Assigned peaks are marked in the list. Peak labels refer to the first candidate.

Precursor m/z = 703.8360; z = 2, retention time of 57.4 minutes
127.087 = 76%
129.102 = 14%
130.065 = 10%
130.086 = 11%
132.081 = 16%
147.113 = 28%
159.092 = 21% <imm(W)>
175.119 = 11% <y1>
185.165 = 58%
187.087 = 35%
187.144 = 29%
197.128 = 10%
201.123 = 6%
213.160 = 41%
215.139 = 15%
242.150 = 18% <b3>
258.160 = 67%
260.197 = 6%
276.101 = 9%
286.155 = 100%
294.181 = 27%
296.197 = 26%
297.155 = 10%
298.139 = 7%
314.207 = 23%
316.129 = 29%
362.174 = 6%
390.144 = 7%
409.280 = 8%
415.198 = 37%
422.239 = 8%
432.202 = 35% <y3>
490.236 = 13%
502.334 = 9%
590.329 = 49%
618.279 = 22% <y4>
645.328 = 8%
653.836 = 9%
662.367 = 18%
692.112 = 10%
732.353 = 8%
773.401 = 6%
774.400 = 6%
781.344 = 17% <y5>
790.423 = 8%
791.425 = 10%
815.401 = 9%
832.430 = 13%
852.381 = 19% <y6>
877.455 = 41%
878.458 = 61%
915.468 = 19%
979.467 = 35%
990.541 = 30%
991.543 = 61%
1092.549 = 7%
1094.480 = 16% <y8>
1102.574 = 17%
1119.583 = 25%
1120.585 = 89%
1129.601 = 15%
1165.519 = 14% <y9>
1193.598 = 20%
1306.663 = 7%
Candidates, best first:
#1 AAVANQAYWPC(cam)R: very likely
Molecular formula: C62H91N19O17S
Explained intensity: 12%
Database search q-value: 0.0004
From protein: Eukaryotic translation initiation factor 5B (A0A0F7SKR4)
Protein positions: 1008-1019
Residues whose order the peaks leave open: A1-V3, N5-Q6, P10-C11

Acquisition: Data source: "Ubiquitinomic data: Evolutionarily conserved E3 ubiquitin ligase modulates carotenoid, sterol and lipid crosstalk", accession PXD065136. The sample under study is from Phaffia rhodozyma. Experimental condition: strain: CBS 6938; genotype: wild type; material: cells; time: 12 h culture; extract: K-ε-GG ubiquitin remnant peptide enrichment. Protein cleavage by trypsin. Fragmentation by HCD; spectra measured on Q Exactive HF-X.